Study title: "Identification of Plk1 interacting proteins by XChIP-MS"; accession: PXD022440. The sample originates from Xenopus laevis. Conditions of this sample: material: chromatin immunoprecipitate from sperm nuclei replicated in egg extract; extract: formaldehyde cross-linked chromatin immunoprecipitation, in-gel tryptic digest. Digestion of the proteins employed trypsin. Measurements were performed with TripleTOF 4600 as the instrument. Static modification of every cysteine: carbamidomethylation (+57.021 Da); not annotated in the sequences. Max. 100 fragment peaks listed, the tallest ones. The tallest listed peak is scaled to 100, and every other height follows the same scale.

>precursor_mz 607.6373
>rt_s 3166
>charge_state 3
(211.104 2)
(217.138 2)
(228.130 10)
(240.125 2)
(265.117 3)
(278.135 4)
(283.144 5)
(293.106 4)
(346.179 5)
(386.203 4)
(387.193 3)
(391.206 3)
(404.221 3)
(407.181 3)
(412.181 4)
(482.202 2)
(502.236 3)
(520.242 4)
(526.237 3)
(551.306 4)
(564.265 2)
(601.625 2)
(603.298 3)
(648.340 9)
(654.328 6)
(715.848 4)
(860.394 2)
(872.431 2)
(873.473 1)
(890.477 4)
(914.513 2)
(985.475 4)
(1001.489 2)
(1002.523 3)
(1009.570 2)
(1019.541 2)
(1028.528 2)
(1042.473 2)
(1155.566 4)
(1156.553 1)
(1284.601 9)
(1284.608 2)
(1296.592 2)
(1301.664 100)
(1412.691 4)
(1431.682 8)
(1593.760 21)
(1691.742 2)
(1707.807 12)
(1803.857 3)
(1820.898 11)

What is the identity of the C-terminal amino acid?
It is lysine (K).

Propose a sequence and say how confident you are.
LNYEPGQENKPFQEK - 99%

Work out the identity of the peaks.
- y3-18, 386.203
- y3-17, 387.193
- y3, 404.221
- b4-18, 502.236
- b4, 520.242
- p-18^3, 601.625
- y5, 648.340
- int PGQENK, 654.328
- y12^2, 715.848
- y7, 890.477
- y11, 1301.664
- y12-18, 1412.691
- y13, 1593.760
- y14, 1707.807
- p, 1820.898

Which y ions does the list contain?
y3, y5, y7, y11, y12, y13 and y14.

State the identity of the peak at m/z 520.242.
Peak m/z 520.242 -> b4: the first 4 residues (LNYE), charge 1+.

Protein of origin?
Large ribosomal subunit protein uL2m (mrpl2.L, Q66IU2), residues 99 to 113.

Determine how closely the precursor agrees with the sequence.
Taking 607.6320 as the calculated m/z, the error equals +8.8 ppm.